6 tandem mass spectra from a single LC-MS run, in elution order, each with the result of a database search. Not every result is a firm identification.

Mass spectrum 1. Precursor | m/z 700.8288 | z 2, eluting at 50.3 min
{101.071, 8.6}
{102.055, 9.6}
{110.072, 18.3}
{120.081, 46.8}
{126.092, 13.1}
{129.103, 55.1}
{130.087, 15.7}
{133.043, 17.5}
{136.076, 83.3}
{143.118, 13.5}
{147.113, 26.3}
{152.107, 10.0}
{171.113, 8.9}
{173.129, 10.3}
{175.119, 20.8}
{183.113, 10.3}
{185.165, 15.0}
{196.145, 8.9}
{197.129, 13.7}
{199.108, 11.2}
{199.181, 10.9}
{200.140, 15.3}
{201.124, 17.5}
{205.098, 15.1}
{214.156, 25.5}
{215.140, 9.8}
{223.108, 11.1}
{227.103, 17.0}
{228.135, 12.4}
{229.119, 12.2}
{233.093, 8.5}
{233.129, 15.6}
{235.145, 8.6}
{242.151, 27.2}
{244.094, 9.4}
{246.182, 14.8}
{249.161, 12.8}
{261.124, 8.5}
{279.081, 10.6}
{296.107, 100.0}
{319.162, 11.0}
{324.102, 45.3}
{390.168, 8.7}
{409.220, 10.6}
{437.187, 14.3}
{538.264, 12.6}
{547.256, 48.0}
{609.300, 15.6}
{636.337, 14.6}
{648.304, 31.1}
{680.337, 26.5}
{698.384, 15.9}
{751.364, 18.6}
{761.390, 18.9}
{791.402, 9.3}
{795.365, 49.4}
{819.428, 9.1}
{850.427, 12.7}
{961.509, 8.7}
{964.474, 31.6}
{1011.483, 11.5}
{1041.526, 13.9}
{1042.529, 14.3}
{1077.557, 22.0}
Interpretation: C(cam)YINVDFQDVK
Posterior probability: 0.99
Lower-ranked matches: none close
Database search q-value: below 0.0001; Neutral mass: 1399.643 Da
Labelled peaks:
{101.071, 8.6} = immonium Q
{102.055, 9.6} = none
{110.072, 18.3} = none
{120.081, 46.8} = immonium F
{126.092, 13.1} = none
{129.103, 55.1} = y1-H2O
{130.087, 15.7} = y1-NH3
{133.043, 17.5} = a1
{136.076, 83.3} = immonium Y
{143.118, 13.5} = none
{147.113, 26.3} = y1
{152.107, 10.0} = none
{171.113, 8.9} = none
{173.129, 10.3} = none
{175.119, 20.8} = none
{183.113, 10.3} = none
{185.165, 15.0} = none
{196.145, 8.9} = none
{197.129, 13.7} = none
{199.108, 11.2} = none
{199.181, 10.9} = none
{200.140, 15.3} = none
{201.124, 17.5} = none
{205.098, 15.1} = none
{214.156, 25.5} = none
{215.140, 9.8} = none
{223.108, 11.1} = none
{227.103, 17.0} = none
{228.135, 12.4} = none
{229.119, 12.2} = none
{233.093, 8.5} = none
{233.129, 15.6} = none
{235.145, 8.6} = none
{242.151, 27.2} = none
{244.094, 9.4} = none
{246.182, 14.8} = y2
{249.161, 12.8} = none
{261.124, 8.5} = none
{279.081, 10.6} = none
{296.107, 100.0} = a2
{319.162, 11.0} = none
{324.102, 45.3} = b2
{390.168, 8.7} = none
{409.220, 10.6} = none
{437.187, 14.3} = b3
{538.264, 12.6} = none
{547.256, 48.0} = none
{609.300, 15.6} = none
{636.337, 14.6} = y5
{648.304, 31.1} = none
{680.337, 26.5} = none
{698.384, 15.9} = none
{751.364, 18.6} = y6
{761.390, 18.9} = none
{791.402, 9.3} = none
{795.365, 49.4} = none
{819.428, 9.1} = none
{850.427, 12.7} = y7
{961.509, 8.7} = none
{964.474, 31.6} = y8
{1011.483, 11.5} = none
{1041.526, 13.9} = none
{1042.529, 14.3} = none
{1077.557, 22.0} = y9
Probable second peptide in the scan: LDNKNLPYESYITPMGDK, 3+, precursor 700.01. Ions: b2 229.119, y3 319.162, y5 547.256, y6 648.304, b6 698.384, y7 761.390, y9 1011.483

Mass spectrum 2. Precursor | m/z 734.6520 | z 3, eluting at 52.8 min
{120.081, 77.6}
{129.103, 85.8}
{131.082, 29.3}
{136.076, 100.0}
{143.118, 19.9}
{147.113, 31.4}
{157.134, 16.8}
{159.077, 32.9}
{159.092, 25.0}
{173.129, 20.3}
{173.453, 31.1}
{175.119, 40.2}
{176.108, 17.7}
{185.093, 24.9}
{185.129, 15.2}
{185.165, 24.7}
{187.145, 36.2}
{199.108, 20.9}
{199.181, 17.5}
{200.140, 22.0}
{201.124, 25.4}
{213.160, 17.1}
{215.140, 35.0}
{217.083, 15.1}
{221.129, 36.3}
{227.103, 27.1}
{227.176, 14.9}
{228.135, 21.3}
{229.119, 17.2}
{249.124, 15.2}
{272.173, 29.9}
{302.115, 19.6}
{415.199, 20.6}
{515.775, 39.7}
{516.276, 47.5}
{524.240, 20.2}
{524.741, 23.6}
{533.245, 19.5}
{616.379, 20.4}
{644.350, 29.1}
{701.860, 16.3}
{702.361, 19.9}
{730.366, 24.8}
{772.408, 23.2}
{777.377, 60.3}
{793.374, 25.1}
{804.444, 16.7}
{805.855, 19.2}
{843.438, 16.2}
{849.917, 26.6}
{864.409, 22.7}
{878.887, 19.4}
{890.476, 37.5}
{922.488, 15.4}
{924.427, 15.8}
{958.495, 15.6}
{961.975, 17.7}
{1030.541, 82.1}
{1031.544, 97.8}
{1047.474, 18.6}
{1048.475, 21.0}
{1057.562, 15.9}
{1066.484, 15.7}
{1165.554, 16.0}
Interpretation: SAASEFFTYYSDHPSSSYR
Posterior probability: 0.60
Lower-ranked matches: none close
Neutral mass: 2200.934 Da
Labelled peaks:
{120.081, 77.6} = immonium F
{129.103, 85.8} = none
{131.082, 29.3} = a2
{136.076, 100.0} = immonium Y
{143.118, 19.9} = none
{147.113, 31.4} = none
{157.134, 16.8} = none
{159.077, 32.9} = b2
{159.092, 25.0} = none
{173.129, 20.3} = none
{173.453, 31.1} = none
{175.119, 40.2} = y1
{176.108, 17.7} = none
{185.093, 24.9} = none
{185.129, 15.2} = none
{185.165, 24.7} = none
{187.145, 36.2} = none
{199.108, 20.9} = none
{199.181, 17.5} = none
{200.140, 22.0} = none
{201.124, 25.4} = none
{213.160, 17.1} = none
{215.140, 35.0} = none
{217.083, 15.1} = none
{221.129, 36.3} = none
{227.103, 27.1} = none
{227.176, 14.9} = none
{228.135, 21.3} = none
{229.119, 17.2} = none
{249.124, 15.2} = none
{272.173, 29.9} = none
{302.115, 19.6} = none
{415.199, 20.6} = none
{515.775, 39.7} = none
{516.276, 47.5} = none
{524.240, 20.2} = none
{524.741, 23.6} = none
{533.245, 19.5} = none
{616.379, 20.4} = none
{644.350, 29.1} = none
{701.860, 16.3} = none
{702.361, 19.9} = none
{730.366, 24.8} = none
{772.408, 23.2} = none
{777.377, 60.3} = none
{793.374, 25.1} = none
{804.444, 16.7} = none
{805.855, 19.2} = none
{843.438, 16.2} = none
{849.917, 26.6} = none
{864.409, 22.7} = none
{878.887, 19.4} = y14(2+)
{890.476, 37.5} = none
{922.488, 15.4} = none
{924.427, 15.8} = none
{958.495, 15.6} = none
{961.975, 17.7} = none
{1030.541, 82.1} = none
{1031.544, 97.8} = none
{1047.474, 18.6} = none
{1048.475, 21.0} = none
{1057.562, 15.9} = none
{1066.484, 15.7} = none
{1165.554, 16.0} = none

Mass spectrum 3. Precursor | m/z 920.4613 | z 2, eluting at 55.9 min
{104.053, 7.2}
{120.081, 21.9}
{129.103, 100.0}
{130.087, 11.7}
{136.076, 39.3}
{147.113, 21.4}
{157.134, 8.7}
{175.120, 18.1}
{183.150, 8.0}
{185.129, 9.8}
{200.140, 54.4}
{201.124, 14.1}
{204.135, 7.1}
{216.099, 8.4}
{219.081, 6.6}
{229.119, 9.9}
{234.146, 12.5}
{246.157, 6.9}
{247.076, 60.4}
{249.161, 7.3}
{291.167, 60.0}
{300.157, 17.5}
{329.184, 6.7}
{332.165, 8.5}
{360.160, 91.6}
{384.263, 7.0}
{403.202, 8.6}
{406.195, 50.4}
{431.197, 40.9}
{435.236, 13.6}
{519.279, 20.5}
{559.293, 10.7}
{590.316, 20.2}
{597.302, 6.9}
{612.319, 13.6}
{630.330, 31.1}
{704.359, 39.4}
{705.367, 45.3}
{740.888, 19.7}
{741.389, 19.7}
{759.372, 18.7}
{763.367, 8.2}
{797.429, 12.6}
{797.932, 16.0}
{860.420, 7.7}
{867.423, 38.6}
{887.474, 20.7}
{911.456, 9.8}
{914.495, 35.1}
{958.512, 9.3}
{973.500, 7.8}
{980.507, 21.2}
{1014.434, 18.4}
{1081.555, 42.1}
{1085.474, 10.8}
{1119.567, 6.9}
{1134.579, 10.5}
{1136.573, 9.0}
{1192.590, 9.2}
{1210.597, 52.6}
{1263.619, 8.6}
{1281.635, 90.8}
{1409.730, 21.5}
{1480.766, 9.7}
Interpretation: MDIAKAETLYNAIDGSK
Posterior probability: 0.99
Lower-ranked matches: none close
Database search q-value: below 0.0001; Neutral mass: 1838.908 Da
Labelled peaks:
{104.053, 7.2} = immonium M
{120.081, 21.9} = none
{129.103, 100.0} = y1-H2O
{130.087, 11.7} = y1-NH3
{136.076, 39.3} = immonium Y
{147.113, 21.4} = y1
{157.134, 8.7} = int. IA-CO
{175.120, 18.1} = none
{183.150, 8.0} = none
{185.129, 9.8} = int. IA
{200.140, 54.4} = int. AK
{201.124, 14.1} = int. DI-CO
{204.135, 7.1} = none
{216.099, 8.4} = none
{219.081, 6.6} = a2
{229.119, 9.9} = int. DI
{234.146, 12.5} = y2
{246.157, 6.9} = none
{247.076, 60.4} = b2
{249.161, 7.3} = none
{291.167, 60.0} = y3
{300.157, 17.5} = int. DIA
{329.184, 6.7} = int. KAE
{332.165, 8.5} = a3
{360.160, 91.6} = b3
{384.263, 7.0} = int. IAKA
{403.202, 8.6} = a4
{406.195, 50.4} = y4
{431.197, 40.9} = b4
{435.236, 13.6} = none
{519.279, 20.5} = y5
{559.293, 10.7} = b5
{590.316, 20.2} = y6
{597.302, 6.9} = none
{612.319, 13.6} = b6-H2O
{630.330, 31.1} = b6
{704.359, 39.4} = y7
{705.367, 45.3} = y13(2+)
{740.888, 19.7} = y14(2+)
{741.389, 19.7} = y14(2+)+i
{759.372, 18.7} = b7
{763.367, 8.2} = none
{797.429, 12.6} = y15(2+)
{797.932, 16.0} = y15(2+)+i
{860.420, 7.7} = b8
{867.423, 38.6} = y8
{887.474, 20.7} = none
{911.456, 9.8} = precursor-H2O(2+)
{914.495, 35.1} = none
{958.512, 9.3} = none
{973.500, 7.8} = b9
{980.507, 21.2} = y9
{1014.434, 18.4} = none
{1081.555, 42.1} = y10
{1085.474, 10.8} = none
{1119.567, 6.9} = none
{1134.579, 10.5} = none
{1136.573, 9.0} = b10
{1192.590, 9.2} = y11-H2O
{1210.597, 52.6} = y11
{1263.619, 8.6} = y12-H2O
{1281.635, 90.8} = y12
{1409.730, 21.5} = y13
{1480.766, 9.7} = y14

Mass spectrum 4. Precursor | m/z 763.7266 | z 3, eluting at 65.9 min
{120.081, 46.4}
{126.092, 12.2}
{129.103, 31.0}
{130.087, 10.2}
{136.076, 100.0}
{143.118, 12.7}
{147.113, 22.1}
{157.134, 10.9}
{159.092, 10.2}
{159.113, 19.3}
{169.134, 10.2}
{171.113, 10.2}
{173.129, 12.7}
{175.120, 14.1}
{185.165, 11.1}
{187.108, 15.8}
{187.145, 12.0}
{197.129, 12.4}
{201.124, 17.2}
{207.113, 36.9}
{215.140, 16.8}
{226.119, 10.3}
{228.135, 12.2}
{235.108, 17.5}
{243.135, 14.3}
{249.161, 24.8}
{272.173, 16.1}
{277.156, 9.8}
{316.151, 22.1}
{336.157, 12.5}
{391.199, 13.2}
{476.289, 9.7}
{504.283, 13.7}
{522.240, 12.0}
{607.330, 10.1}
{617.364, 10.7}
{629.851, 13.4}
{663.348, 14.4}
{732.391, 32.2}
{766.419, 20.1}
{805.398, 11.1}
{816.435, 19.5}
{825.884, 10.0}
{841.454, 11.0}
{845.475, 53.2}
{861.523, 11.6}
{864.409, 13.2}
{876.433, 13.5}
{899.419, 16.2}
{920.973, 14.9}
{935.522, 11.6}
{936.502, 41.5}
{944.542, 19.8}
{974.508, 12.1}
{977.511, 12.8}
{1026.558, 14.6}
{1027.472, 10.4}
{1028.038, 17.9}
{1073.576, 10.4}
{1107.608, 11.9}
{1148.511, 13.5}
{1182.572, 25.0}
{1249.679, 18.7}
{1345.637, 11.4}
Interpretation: AYTLFDKDVEYVIDDNKIK
Posterior probability: 0.99
Lower-ranked matches: none close
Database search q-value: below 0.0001; Neutral mass: 2288.158 Da
Labelled peaks:
{120.081, 46.4} = immonium F
{126.092, 12.2} = none
{129.103, 31.0} = y1-H2O
{130.087, 10.2} = y1-NH3
{136.076, 100.0} = immonium Y
{143.118, 12.7} = none
{147.113, 22.1} = y1
{157.134, 10.9} = none
{159.092, 10.2} = none
{159.113, 19.3} = none
{169.134, 10.2} = none
{171.113, 10.2} = none
{173.129, 12.7} = none
{175.120, 14.1} = none
{185.165, 11.1} = none
{187.108, 15.8} = none
{187.145, 12.0} = none
{197.129, 12.4} = none
{201.124, 17.2} = none
{207.113, 36.9} = a2
{215.140, 16.8} = none
{226.119, 10.3} = none
{228.135, 12.2} = none
{235.108, 17.5} = b2
{243.135, 14.3} = none
{249.161, 24.8} = none
{272.173, 16.1} = none
{277.156, 9.8} = none
{316.151, 22.1} = none
{336.157, 12.5} = b3
{391.199, 13.2} = int. FDK
{476.289, 9.7} = none
{504.283, 13.7} = int. LFDK
{522.240, 12.0} = none
{607.330, 10.1} = none
{617.364, 10.7} = y5
{629.851, 13.4} = none
{663.348, 14.4} = none
{732.391, 32.2} = y6
{766.419, 20.1} = none
{805.398, 11.1} = none
{816.435, 19.5} = none
{825.884, 10.0} = none
{841.454, 11.0} = none
{845.475, 53.2} = y7
{861.523, 11.6} = none
{864.409, 13.2} = none
{876.433, 13.5} = none
{899.419, 16.2} = none
{920.973, 14.9} = y15(2+)
{935.522, 11.6} = none
{936.502, 41.5} = none
{944.542, 19.8} = y8
{974.508, 12.1} = none
{977.511, 12.8} = y16(2+)
{1026.558, 14.6} = none
{1027.472, 10.4} = none
{1028.038, 17.9} = y17(2+)
{1073.576, 10.4} = none
{1107.608, 11.9} = y9
{1148.511, 13.5} = none
{1182.572, 25.0} = b10
{1249.679, 18.7} = none
{1345.637, 11.4} = b11

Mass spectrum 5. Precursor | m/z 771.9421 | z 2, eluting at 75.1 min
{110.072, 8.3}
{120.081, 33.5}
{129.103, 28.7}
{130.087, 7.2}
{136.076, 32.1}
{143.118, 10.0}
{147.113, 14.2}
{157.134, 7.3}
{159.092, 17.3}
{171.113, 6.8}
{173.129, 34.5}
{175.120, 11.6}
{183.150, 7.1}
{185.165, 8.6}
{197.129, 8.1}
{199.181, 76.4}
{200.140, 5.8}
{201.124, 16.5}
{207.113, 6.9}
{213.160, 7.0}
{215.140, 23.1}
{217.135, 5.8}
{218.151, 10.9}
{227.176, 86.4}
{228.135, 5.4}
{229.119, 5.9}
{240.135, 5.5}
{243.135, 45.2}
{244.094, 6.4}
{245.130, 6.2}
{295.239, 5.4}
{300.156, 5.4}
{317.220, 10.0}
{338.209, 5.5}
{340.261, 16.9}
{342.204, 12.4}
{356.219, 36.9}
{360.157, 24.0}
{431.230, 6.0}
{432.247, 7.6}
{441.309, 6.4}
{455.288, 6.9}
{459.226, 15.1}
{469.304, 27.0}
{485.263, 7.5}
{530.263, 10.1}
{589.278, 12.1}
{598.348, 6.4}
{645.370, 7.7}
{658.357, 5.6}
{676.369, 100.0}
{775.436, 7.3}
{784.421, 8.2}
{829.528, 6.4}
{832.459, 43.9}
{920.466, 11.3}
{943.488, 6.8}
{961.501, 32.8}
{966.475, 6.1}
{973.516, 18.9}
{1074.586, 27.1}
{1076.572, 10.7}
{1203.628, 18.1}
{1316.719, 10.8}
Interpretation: ILIELEGVPFDVAK
Posterior probability: 0.99
Lower-ranked matches: none close
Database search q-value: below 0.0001; Neutral mass: 1541.870 Da
Labelled peaks:
{110.072, 8.3} = none
{120.081, 33.5} = immonium F
{129.103, 28.7} = y1-H2O
{130.087, 7.2} = y1-NH3
{136.076, 32.1} = none
{143.118, 10.0} = int. VA-CO
{147.113, 14.2} = y1
{157.134, 7.3} = none
{159.092, 17.3} = none
{171.113, 6.8} = int. VA
{173.129, 34.5} = none
{175.120, 11.6} = none
{183.150, 7.1} = none
{185.165, 8.6} = none
{197.129, 8.1} = int. VP
{199.181, 76.4} = a2
{200.140, 5.8} = y2-H2O
{201.124, 16.5} = y2-NH3
{207.113, 6.9} = none
{213.160, 7.0} = none
{215.140, 23.1} = int. IE-CO
{217.135, 5.8} = int. PF-CO
{218.151, 10.9} = y2
{227.176, 86.4} = b2
{228.135, 5.4} = none
{229.119, 5.9} = none
{240.135, 5.5} = none
{243.135, 45.2} = int. IE
{244.094, 6.4} = none
{245.130, 6.2} = int. PF
{295.239, 5.4} = none
{300.156, 5.4} = int. LEG
{317.220, 10.0} = y3
{338.209, 5.5} = int. LIE-H2O
{340.261, 16.9} = b3
{342.204, 12.4} = none
{356.219, 36.9} = int. LIE
{360.157, 24.0} = int. PFD
{431.230, 6.0} = none
{432.247, 7.6} = y4
{441.309, 6.4} = a4
{455.288, 6.9} = none
{459.226, 15.1} = int. VPFD
{469.304, 27.0} = b4
{485.263, 7.5} = int. IELE
{530.263, 10.1} = int. PFDVA
{589.278, 12.1} = none
{598.348, 6.4} = none
{645.370, 7.7} = none
{658.357, 5.6} = y6-H2O
{676.369, 100.0} = y6
{775.436, 7.3} = y7
{784.421, 8.2} = none
{829.528, 6.4} = none
{832.459, 43.9} = y8
{920.466, 11.3} = none
{943.488, 6.8} = y9-H2O
{961.501, 32.8} = y9
{966.475, 6.1} = none
{973.516, 18.9} = none
{1074.586, 27.1} = y10
{1076.572, 10.7} = none
{1203.628, 18.1} = y11
{1316.719, 10.8} = y12

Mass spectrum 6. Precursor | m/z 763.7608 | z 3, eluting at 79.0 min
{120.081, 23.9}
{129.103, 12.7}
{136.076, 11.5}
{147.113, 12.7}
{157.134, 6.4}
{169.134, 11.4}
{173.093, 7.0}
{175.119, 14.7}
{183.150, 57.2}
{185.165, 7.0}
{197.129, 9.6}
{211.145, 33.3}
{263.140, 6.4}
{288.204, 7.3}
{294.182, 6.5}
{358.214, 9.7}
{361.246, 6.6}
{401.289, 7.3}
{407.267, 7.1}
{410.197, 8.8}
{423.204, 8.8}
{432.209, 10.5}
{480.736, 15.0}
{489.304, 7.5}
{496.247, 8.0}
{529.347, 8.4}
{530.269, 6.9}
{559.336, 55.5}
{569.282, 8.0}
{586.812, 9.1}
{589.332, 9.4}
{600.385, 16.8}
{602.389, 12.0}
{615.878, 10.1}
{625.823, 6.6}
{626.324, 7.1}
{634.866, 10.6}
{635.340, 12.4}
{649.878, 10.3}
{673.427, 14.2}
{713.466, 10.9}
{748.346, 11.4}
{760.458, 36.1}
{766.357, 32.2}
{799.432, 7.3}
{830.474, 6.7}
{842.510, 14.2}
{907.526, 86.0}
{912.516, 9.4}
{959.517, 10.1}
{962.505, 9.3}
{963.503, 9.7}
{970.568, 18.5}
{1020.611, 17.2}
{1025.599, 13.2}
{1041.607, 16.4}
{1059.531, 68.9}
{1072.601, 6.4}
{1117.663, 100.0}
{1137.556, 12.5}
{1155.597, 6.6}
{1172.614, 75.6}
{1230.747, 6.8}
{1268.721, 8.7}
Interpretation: KGSMFNTPPVLPIFSALQTLK
Posterior probability: 0.99
Lower-ranked matches: none close
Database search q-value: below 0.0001; Neutral mass: 2288.261 Da
Labelled peaks:
{120.081, 23.9} = immonium F
{129.103, 12.7} = y1-H2O
{136.076, 11.5} = none
{147.113, 12.7} = y1
{157.134, 6.4} = none
{169.134, 11.4} = int. PV-CO
{173.093, 7.0} = none
{175.119, 14.7} = none
{183.150, 57.2} = int. LP-CO
{185.165, 7.0} = none
{197.129, 9.6} = int. PV
{211.145, 33.3} = int. LP
{263.140, 6.4} = none
{288.204, 7.3} = none
{294.182, 6.5} = int. PPV
{358.214, 9.7} = int. PIF
{361.246, 6.6} = y3
{401.289, 7.3} = none
{407.267, 7.1} = int. PPVL
{410.197, 8.8} = none
{423.204, 8.8} = b8-H2O(2+)
{432.209, 10.5} = b8(2+)
{480.736, 15.0} = b9(2+)
{489.304, 7.5} = y4
{496.247, 8.0} = none
{529.347, 8.4} = none
{530.269, 6.9} = b10(2+)
{559.336, 55.5} = y10(2+)
{569.282, 8.0} = none
{586.812, 9.1} = b11(2+)
{589.332, 9.4} = none
{600.385, 16.8} = none
{602.389, 12.0} = y5
{615.878, 10.1} = y11(2+)
{625.823, 6.6} = none
{626.324, 7.1} = none
{634.866, 10.6} = none
{635.340, 12.4} = b12(2+)
{649.878, 10.3} = none
{673.427, 14.2} = y6
{713.466, 10.9} = none
{748.346, 11.4} = b7-H2O
{760.458, 36.1} = y7
{766.357, 32.2} = b7
{799.432, 7.3} = none
{830.474, 6.7} = none
{842.510, 14.2} = none
{907.526, 86.0} = y8
{912.516, 9.4} = none
{959.517, 10.1} = none
{962.505, 9.3} = none
{963.503, 9.7} = none
{970.568, 18.5} = none
{1020.611, 17.2} = y9
{1025.599, 13.2} = none
{1041.607, 16.4} = none
{1059.531, 68.9} = b10
{1072.601, 6.4} = none
{1117.663, 100.0} = y10
{1137.556, 12.5} = none
{1155.597, 6.6} = b11-NH3
{1172.614, 75.6} = b11
{1230.747, 6.8} = y11
{1268.721, 8.7} = none

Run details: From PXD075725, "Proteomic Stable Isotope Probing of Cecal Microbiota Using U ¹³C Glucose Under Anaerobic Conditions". Experimental condition: organism: mouse cecal microbiota; treatment: 100% U-13C glucose labelling; medium: deoxygenated M9 medium with 0.3 g/L sodium thioglycolate; setting: anaerobic incubation. Protease used: trypsin. These are HCD spectra acquired on Orbitrap Fusion Lumos.